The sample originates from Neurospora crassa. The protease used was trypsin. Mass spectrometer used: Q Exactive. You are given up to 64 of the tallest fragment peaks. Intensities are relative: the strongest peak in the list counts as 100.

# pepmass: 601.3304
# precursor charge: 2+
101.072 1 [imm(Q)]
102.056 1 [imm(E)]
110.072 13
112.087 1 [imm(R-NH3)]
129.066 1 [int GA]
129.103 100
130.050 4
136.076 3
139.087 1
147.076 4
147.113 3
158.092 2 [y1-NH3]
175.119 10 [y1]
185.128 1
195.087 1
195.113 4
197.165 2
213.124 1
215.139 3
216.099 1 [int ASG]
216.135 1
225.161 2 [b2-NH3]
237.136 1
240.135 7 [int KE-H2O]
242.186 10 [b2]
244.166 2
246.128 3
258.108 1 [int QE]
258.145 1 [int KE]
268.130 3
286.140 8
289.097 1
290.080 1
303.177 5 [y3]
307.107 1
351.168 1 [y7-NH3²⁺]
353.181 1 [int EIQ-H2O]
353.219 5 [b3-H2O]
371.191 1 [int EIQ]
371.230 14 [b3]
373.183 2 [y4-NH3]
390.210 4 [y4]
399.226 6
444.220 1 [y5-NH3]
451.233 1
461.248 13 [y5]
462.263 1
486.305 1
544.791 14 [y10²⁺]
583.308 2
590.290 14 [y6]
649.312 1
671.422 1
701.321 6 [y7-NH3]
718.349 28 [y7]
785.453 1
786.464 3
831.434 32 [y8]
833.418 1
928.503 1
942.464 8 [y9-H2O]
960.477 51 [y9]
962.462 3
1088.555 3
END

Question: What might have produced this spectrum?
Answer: IKEIQEASGAR (99%)